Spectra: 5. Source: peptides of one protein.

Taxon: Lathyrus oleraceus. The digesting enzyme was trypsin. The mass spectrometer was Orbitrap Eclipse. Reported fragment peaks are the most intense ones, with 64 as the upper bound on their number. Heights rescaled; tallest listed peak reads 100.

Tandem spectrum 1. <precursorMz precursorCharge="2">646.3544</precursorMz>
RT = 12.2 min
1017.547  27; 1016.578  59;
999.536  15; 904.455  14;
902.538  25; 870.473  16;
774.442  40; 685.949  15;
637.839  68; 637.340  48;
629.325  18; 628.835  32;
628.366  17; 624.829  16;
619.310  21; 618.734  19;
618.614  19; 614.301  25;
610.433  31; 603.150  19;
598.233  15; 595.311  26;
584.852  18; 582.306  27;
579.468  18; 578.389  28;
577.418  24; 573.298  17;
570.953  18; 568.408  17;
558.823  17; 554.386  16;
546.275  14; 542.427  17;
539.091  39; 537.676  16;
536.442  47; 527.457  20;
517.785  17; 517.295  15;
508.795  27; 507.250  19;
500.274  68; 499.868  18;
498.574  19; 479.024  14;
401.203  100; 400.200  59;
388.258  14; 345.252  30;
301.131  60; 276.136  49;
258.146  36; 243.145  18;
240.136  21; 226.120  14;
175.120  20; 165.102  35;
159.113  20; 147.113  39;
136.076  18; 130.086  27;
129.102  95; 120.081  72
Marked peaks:
- 120.081: imm(F)
- 129.102: y1-18
- 130.086: y1-17
- 147.113: y1
- 258.146: y2-17
- 276.136: b2
- 388.258: y3
- 500.274: y4-17
- 508.795: y8(2+)
- 517.295: y4
- 573.298: b9(2+)
- 628.366: b5-18
- 629.325: y5-17
- 637.340: parent-18(2+)
- 637.839: parent-17(2+)
- 774.442: y6
- 902.538: y7
- 904.455: b7
- 999.536: b8-18
- 1016.578: y8
- 1017.547: b8
Candidate: FQNKKEELQK [0.99]

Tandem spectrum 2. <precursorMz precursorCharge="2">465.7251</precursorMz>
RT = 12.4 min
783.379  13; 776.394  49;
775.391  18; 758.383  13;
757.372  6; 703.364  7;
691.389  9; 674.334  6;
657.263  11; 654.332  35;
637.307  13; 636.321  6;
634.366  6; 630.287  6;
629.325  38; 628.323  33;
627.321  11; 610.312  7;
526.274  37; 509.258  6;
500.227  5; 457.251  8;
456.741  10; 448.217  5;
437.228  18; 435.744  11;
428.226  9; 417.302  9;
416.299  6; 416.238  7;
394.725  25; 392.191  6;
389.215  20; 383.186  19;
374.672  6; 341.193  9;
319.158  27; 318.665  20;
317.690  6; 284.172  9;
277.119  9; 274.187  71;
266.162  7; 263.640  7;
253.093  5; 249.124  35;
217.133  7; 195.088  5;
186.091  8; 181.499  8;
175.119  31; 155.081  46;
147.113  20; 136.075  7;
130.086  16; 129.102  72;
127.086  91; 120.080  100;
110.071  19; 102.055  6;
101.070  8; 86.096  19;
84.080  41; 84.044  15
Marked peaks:
- 84.044: imm(E-18)
- 101.070: imm(Q)
- 102.055: imm(E)
- 110.071: imm(H)
- 120.080: imm(F)
- 175.119: y1
- 249.124: a2
- 263.640: y4(2+)
- 274.187: y2
- 277.119: b2
- 318.665: y5-18(2+)
- 319.158: y5-17(2+)
- 383.186: y6-18(2+)
- 389.215: y3
- 392.191: y6(2+)
- 526.274: y4
- 636.321: y5-18
- 637.307: y5-17
- 654.332: y5
- 657.263: b5
- 783.379: y6
Candidate: FEQHDVR [0.99]

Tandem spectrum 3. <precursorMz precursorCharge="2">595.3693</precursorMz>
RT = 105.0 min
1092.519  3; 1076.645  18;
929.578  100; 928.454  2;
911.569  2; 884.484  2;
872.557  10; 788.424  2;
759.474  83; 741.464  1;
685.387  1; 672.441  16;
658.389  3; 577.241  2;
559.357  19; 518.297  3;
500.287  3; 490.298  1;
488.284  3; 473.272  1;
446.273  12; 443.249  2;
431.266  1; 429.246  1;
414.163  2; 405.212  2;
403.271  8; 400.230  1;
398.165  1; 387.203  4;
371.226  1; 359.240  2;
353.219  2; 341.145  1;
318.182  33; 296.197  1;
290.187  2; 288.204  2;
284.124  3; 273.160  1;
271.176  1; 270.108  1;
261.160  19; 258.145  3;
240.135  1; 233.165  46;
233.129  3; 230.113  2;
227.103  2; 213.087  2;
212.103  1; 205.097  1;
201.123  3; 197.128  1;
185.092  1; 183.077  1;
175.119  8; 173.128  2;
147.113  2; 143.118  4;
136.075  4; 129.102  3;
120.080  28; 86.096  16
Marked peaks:
- 86.096: imm(L/I)
- 120.080: imm(F)
- 173.128: IS-28 internal
- 175.119: y1
- 201.123: IS internal
- 205.097: FG internal
- 233.165: a2
- 240.135: GIS-18 internal
- 258.145: GIS internal
- 261.160: b2
- 271.176: y2-17
- 288.204: y2
- 290.187: a3
- 318.182: b3
- 359.240: y3
- 371.226: GISL internal
- 403.271: a4
- 405.212: FGIS internal
- 429.246: y4-17
- 431.266: b4
- 446.273: y4
- 500.287: b5-18
- 518.297: b5
- 559.357: y5
- 672.441: y6
- 741.464: y7-18
- 759.474: y7
- 872.557: y8
- 911.569: y9-18
- 929.578: y9
- 1076.645: y10
Candidate: IFGISLISALR [0.99]

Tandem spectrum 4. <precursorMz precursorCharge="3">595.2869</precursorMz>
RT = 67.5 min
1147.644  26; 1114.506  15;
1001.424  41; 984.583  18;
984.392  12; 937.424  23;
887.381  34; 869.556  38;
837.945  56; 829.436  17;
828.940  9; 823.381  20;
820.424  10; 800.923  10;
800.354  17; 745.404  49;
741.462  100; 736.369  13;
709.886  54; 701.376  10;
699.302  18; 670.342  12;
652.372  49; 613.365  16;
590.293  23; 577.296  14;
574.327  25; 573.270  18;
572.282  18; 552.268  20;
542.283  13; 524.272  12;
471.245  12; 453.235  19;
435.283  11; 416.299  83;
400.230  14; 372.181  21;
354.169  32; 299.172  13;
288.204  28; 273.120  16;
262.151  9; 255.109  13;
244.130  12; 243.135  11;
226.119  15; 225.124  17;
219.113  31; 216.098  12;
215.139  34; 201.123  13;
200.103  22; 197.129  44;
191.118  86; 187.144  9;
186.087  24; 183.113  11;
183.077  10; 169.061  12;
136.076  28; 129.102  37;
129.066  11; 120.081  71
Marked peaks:
- 120.081: imm(F)
- 129.102: y1-18
- 215.139: a2
- 225.124: b2-18
- 243.135: b2
- 299.172: VAQ internal
- 354.169: b3-18
- 372.181: b3
- 453.235: b4-18
- 471.245: b4
- 524.272: b5-18
- 542.283: b5
- 552.268: y4
- 670.342: b6
- 699.302: y5
- 800.354: y6
- 823.381: y7-64
- 887.381: y7
- 937.424: y8-64
- 984.392: y8-17
- 1001.424: y8
- 1114.506: y9
Candidate: ELEVAQINSTM[+15.9949]FEEK [0.99]

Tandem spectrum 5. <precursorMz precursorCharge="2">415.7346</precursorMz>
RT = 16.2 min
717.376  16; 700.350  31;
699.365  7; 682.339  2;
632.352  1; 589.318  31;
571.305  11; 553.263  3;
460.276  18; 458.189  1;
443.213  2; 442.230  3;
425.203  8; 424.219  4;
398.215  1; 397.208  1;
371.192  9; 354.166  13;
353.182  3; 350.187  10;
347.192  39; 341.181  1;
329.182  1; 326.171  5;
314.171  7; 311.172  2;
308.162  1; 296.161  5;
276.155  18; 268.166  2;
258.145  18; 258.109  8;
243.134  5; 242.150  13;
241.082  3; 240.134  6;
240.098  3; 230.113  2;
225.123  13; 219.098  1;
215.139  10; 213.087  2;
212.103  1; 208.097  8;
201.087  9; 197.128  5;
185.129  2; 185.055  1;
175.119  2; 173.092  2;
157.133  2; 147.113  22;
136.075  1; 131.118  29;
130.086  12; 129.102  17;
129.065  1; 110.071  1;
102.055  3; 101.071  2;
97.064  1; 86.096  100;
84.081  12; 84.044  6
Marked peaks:
- 84.044: imm(E-18)
- 84.081: imm(K-17)
- 86.096: imm(L/I)
- 101.071: imm(Q)
- 102.055: imm(E)
- 129.102: y1-18
- 130.086: y1-17
- 147.113: y1
- 157.133: IA-28 internal
- 173.092: AE-28 internal
- 185.129: IA internal
- 201.087: AE internal
- 215.139: EI-28 internal
- 225.123: b2-17
- 230.113: QE-28 internal
- 240.098: QE-18 internal
- 242.150: b2
- 243.134: EI internal
- 258.109: QE internal
- 258.145: y2-18
- 276.155: y2
- 296.161: EIA-18 internal
- 314.171: EIA internal
- 329.182: y3-18
- 347.192: y3
- 350.187: y6-18(2+)
- 353.182: b3-18
- 354.166: b3-17
- 371.192: b3
- 442.230: QEIA internal
- 443.213: EIAE internal
- 460.276: y4
- 571.305: y5-18
- 589.318: y5
- 699.365: y6-18
- 700.350: y6-17
- 717.376: y6
Candidate: LQEIAEK [0.85]; LQEAIEK [0.10]

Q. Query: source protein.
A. K(+) efflux antiporter 2 (KIW84_033671, A0A9D4XWH9, Pisum sativum).

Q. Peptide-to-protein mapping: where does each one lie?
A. ELEVAQINSTMFEEK (176-190), FQNKKEELQK (304-313), LQEIAEK (318-324), IFGISLISALR (912-922), FEQHDVR (980-986).

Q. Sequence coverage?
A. Residues covered: 50; residues in the protein: 1199; coverage: 4%.